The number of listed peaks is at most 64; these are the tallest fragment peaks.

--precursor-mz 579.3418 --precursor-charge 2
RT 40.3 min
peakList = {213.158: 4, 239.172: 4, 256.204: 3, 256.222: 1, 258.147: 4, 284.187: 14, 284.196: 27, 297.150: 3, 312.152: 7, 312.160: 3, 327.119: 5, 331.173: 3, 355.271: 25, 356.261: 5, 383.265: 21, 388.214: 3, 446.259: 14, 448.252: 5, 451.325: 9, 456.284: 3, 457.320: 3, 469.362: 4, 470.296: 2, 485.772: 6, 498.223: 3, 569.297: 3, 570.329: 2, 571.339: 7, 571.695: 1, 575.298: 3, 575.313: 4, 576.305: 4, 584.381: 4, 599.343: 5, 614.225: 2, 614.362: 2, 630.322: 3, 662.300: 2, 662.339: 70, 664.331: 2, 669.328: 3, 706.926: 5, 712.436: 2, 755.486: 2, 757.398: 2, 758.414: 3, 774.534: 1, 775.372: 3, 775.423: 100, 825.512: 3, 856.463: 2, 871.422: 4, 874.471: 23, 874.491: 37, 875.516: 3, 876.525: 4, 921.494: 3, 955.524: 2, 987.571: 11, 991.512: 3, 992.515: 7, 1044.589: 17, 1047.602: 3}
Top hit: LGLVLSEIGEK
Confidence in the match: very strong
Elemental formula: C52H92N12O17; Matched intensity: 66%; Bonds covered: 8 of 10; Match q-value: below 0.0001; Source protein: Trigger factor (tig, Q57DK9); Taxon: Brucella abortus; Observed mass: 1156.669 Da; Residues whose order the peaks leave open: G9-K11
Fragment ions: 775.423 is y7 | 662.339 is y6 | 874.491 is y8 | 284.196 is b3 | 355.271 is a4 | 383.265 is b4 | 1044.589 is y10 | 446.259 is y4 | 987.571 is y9 | 485.772 is y9-NH3 2+ | 258.147 is y2-H2O | 213.158 is internal LV | 256.204 is a3 | 575.298 is y5 | 825.512 is b8 | 388.214 is y7 2+ | 570.329 is precursor-H2O 2+ | 856.463 is y8-H2O | 757.398 is y7-H2O | 712.436 is b7

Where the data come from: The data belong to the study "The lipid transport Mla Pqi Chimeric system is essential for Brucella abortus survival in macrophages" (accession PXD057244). Species of origin: Brucella abortus. The protein sample was treated with trypsin for digestion. Mass spectrometer: timsTOF Pro.